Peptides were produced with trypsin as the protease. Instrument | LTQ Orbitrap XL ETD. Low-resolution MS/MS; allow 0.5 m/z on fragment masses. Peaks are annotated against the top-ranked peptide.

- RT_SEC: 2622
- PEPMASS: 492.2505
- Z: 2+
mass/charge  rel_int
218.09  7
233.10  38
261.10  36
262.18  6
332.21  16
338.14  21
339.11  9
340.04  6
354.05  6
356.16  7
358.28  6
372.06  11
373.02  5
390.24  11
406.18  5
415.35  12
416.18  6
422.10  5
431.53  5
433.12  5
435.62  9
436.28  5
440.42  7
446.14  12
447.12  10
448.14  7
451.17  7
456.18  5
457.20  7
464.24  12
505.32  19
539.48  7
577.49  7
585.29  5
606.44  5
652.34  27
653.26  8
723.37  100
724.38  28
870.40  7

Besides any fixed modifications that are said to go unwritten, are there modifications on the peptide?
No modifications to list.

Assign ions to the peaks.
233.10: a2 | 261.10: b2 | 332.21: b3 | 390.24: y3 | 435.62: y7^2 | 505.32: y4 | 652.34: y5 | 653.26: y5 isotope | 723.37: y6 | 724.38: y6 isotope | 870.40: y7

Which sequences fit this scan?
LFAFDSQR (99%)

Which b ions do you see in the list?
b2 and b3.

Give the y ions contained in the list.
y3, y4, y5, y6 and y7.

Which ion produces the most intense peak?
The peak at m/z 723.37 comes from y6, that is, the last 6 residues (AFDSQR), charge 1+.

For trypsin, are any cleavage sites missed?
It has none.